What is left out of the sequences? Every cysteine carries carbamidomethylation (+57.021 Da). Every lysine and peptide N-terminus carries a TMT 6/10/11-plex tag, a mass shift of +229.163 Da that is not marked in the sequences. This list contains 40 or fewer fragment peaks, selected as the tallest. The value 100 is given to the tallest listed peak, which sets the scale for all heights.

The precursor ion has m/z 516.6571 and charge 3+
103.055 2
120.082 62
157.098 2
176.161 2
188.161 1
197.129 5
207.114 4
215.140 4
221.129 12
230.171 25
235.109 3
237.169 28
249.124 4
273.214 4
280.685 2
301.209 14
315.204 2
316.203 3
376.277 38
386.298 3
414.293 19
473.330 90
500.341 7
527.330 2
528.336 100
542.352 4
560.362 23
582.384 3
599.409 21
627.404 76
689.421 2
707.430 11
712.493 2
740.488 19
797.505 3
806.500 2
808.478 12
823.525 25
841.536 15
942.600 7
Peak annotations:
imm F	120.082
internal LT-H2O	197.129
internal FS-CO	207.114
internal LT	215.140
internal TF-CO	221.129
cleaved tag	230.171
internal FS	235.109
y2++	237.169
internal TF	249.124
a1	273.214
y3++	280.685
b1	301.209
y1	376.277
a2	386.298
b2	414.293
y2	473.330
a3	500.341
b3	528.336
y3-H2O	542.352
y3	560.362
a4	599.409
b4	627.404
y4-H2O	689.421
y4	707.430
a5	712.493
b5	740.488
y5	808.478
b6-H2O	823.525
b6	841.536
Candidate: ALNVLTFSPK
Confidence in the match: confident
Elemental formula: C67[13C]8H124N14[15N]2O18; Theoretical neutral mass: 1546.9489 Da; Precursor mass error: +0.4 ppm; Intensity explained: 96%; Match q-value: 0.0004; Protein match: Large ribosomal subunit protein uL22 (rplV, Q0K624); Protein positions: 32-41

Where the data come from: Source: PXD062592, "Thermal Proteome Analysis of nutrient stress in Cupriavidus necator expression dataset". The sample is from Cupriavidus necator H16. Sample conditions: strain: H16; material: cells. Enzyme used for proteolysis: trypsin. Tandem mass spectra were obtained on Q Exactive. Fragment peaks have been charge-reduced to 1+ wherever their charge could be determined.